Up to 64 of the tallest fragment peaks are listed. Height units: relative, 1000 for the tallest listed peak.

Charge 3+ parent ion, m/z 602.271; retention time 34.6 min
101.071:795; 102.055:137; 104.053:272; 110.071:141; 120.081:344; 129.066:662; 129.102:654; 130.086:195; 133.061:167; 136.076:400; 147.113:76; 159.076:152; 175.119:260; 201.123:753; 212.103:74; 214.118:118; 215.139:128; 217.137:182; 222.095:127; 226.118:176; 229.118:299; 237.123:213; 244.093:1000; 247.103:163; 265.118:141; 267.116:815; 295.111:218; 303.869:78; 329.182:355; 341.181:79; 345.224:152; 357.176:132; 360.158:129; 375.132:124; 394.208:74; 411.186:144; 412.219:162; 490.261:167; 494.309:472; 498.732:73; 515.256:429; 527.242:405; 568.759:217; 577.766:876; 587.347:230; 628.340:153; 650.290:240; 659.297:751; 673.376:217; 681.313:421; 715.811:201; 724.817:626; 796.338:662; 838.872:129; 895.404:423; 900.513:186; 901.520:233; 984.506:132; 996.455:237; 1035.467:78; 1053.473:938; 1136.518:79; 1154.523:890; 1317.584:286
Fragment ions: y1 (147.113); y4 (681.313); y5 (796.338); y6 (895.404); y7 (996.455); y7++ (498.732); y8 (1053.473); y8++ (527.242); y9 (1154.523); y9++ (577.766); y10 (1317.584); y10++ (659.297); y11++ (724.817); y13++ (838.872); b2 (129.066); b3 (244.093); b4 (357.176); y1-H2O (129.102); y1-NH3 (130.086); y8-H2O (1035.467); y9-H2O (1136.518); y9-H2O++ (568.759); y10-H2O++ (650.290); y11-H2O++ (715.811); a2 (101.071); a4 (329.182); internal TG (159.076); internal TV (201.123); internal DI (229.118); internal YT-CO (237.123); internal YT (265.118); internal MY-CO (267.116); internal MY (295.111); internal DIM (360.158); internal VDC(cam) (375.132); imm. M (104.053); imm. Y (136.076)
Proposed peptides:
#1 GADIMYTGTVDC(cam)W(diox)RK	90%
Modifications: carbamidomethylation on C12 and dioxidation on W13
Molecular formula: C76H117N21O26S2
Theoretical neutral mass: 1803.7920 Da
Cleavages seen: 11 of 14
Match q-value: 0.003
Neutral mass: 1803.791 Da
Residues the ladder does not order: G1-A2, C12-R14

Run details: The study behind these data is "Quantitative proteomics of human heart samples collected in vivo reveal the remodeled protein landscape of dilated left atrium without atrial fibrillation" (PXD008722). Source species: Homo sapiens. Conditions of this sample: material: right atrium biopsy; clinical group: mitral valve regurgitation; fraction: 7. Digest: trypsin. The instrument in this experiment was Q Exactive; ions were fragmented by HCD.